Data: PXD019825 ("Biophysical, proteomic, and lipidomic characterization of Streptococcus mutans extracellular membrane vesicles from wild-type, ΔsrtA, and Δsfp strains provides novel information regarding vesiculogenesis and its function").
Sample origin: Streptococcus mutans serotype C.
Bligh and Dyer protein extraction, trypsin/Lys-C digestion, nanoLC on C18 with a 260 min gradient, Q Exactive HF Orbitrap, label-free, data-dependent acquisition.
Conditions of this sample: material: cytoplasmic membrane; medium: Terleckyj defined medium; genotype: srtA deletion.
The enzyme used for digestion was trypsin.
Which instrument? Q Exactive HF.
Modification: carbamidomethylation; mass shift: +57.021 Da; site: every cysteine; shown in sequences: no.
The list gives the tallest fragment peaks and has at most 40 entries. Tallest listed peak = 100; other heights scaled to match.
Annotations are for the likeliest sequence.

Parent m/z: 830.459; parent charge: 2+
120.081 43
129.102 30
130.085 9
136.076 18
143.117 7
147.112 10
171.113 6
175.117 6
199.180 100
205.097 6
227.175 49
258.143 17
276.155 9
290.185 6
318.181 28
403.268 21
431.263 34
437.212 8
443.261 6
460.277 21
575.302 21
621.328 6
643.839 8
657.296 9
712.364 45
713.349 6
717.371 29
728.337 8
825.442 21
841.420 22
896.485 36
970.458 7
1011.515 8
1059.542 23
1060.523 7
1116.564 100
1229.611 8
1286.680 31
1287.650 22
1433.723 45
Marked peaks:
147.112,y1
276.155,y2
460.277,y4
575.302,y5
712.364,y6
825.442,y7
896.485,y8
1059.542,y9
1116.564,y10
1286.680,y12
643.839,y12++
1433.723,y13
717.371,y13++
227.175,b2
431.263,b4
129.102,y1-H2O
130.085,y1-NH3
258.143,y2-H2O
199.180,a2
403.268,a4
143.117,int. GI-CO
171.113,int. GI
205.097,int. FG
318.181,int. IFG
437.212,int. ALHD
120.081,immonium F
136.076,immonium Y
Sequence: LIFGIGYALHDAIEK
Probability: 0.99
Mods: none | Molecular formula: C79H122N18O21 | Intensity explained: 86% | Backbone bonds with an ion: 12 of 14 | Source protein: BMP family protein (lpp, Q4U3W7) | Location: 100-114 | Residues whose order the peaks leave open: A12-I13